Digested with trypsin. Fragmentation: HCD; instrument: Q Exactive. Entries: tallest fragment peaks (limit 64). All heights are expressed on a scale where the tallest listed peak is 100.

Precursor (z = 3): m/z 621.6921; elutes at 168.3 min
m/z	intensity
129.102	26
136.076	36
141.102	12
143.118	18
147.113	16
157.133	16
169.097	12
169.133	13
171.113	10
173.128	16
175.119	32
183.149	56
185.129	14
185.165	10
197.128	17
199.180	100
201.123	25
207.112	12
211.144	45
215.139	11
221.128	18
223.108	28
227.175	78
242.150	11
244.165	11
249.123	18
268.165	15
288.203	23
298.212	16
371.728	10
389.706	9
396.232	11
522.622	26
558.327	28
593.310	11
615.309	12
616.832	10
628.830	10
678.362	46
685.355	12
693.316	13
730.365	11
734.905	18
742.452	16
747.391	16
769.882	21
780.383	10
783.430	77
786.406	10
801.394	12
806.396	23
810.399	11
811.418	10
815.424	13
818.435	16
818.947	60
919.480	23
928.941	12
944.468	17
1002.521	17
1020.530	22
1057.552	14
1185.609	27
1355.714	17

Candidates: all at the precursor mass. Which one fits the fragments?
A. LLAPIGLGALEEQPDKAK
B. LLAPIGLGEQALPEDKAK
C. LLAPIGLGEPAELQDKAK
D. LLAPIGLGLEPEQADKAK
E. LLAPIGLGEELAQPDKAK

A, i.e. LLAPIGLGALEEQPDKAK. Matching the b and y ions to the spectrum gives 14 for A, 10 for B, 10 for C, 10 for D and 11 for E.

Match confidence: 0.99
Peak assignments: 147.113 = y1; 558.327 = y5; 815.424 = y7; 944.468 = y8; 1057.552 = y9; 1185.609 = y11; 593.310 = y11(2+); 1355.714 = y13; 678.362 = y13(2+); 734.905 = y14(2+); 783.430 = y15(2+); 522.622 = y15(3+); 818.947 = y16(2+); 227.175 = b2; 298.212 = b3; 129.102 = y1-H2O; 201.123 = y2-NH3; 199.180 = a2; 141.102 = int. AP-CO; 143.118 = int. IG-CO; 157.133 = int. LA-CO; 169.097 = int. AP; 171.113 = int. IG; 183.149 = int. PI-CO; 185.129 = int. LA; 211.144 = int. PI; 242.150 = int. LGA; 268.165 = int. PIG